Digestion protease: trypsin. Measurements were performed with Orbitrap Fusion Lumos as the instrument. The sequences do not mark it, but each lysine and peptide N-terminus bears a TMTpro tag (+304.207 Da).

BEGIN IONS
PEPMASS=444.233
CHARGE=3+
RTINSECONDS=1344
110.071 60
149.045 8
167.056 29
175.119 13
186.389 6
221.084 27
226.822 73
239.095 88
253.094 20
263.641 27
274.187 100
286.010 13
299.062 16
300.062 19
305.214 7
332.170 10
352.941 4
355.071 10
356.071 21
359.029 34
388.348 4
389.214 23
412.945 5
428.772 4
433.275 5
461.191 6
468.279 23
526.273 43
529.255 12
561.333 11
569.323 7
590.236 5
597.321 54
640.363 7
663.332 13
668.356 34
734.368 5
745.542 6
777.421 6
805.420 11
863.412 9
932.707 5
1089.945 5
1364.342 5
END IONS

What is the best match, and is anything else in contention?
1. YEAHHDVR - 0.99

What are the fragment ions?
m/z 274.187: y2
m/z 110.071: imm. H
m/z 597.321: b2
m/z 526.273: y4
m/z 668.356: b3
m/z 263.641: y4^2
m/z 468.279: b1
m/z 389.214: y3
m/z 253.094: internal HD
m/z 175.119: y1
m/z 663.332: y5
m/z 529.255: b6^2
m/z 805.420: b4
m/z 332.170: y5^2
m/z 863.412: y7
m/z 569.323: a2
m/z 305.214: intact tag
m/z 640.363: a3
m/z 777.421: a4
m/z 461.191: internal AHHD
m/z 734.368: y6